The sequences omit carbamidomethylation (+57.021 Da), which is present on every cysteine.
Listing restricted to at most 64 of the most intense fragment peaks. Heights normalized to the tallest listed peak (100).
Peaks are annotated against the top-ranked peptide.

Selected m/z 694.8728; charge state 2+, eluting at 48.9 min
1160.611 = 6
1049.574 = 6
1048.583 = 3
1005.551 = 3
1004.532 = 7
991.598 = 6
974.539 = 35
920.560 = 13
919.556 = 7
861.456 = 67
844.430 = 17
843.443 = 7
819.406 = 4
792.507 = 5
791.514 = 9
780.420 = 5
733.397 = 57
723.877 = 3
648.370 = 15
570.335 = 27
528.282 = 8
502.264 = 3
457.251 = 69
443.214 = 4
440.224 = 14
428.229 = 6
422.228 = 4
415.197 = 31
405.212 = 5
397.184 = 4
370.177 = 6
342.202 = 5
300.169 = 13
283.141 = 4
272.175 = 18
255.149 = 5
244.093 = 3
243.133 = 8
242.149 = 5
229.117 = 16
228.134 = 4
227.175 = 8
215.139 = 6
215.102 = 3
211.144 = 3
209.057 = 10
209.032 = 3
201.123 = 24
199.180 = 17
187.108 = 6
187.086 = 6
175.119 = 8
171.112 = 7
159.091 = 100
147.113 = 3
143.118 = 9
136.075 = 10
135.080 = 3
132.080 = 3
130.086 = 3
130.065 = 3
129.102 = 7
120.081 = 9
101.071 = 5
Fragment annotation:
y1 +R: 175.119
y4 +PAN: 457.251
y5 +L: 570.335
y6 +Y: 733.397
y7 +Q: 861.456
y8 +L: 974.539
y9 +W: 1160.611
b2 +DI: 229.117
b3 +W: 415.197
b4 +L: 528.282
b6 +QY: 819.406
y4-NH3: 440.224
y7-NH3: 844.430
b3-H2O: 397.184
a2: 201.123
LP internal: 211.144
LQ internal: 242.149
IW-CO internal: 272.175
PAN internal: 283.141
IW internal: 300.169
LQY internal: 405.212
WLQ internal: 428.229
QYLP internal: 502.264
Imm-Q: 101.071
Imm-Y: 136.075
Imm-W: 159.091
Call: DIWLQYLPANR
Match probability: 99%
PTMs: none
Monoisotopic mass: 1387.7248 Da
Matched intensity: 70%
Cleavages seen: 7 of 10
Observed mass: 1387.731 Da

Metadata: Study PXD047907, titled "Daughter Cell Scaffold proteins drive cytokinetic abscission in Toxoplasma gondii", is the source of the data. Taxonomy: Toxoplasma gondii GT1. Sample details: material: tachyzoites. Proteins were subjected to digestion with trypsin. Acquisition instrument: Q Exactive.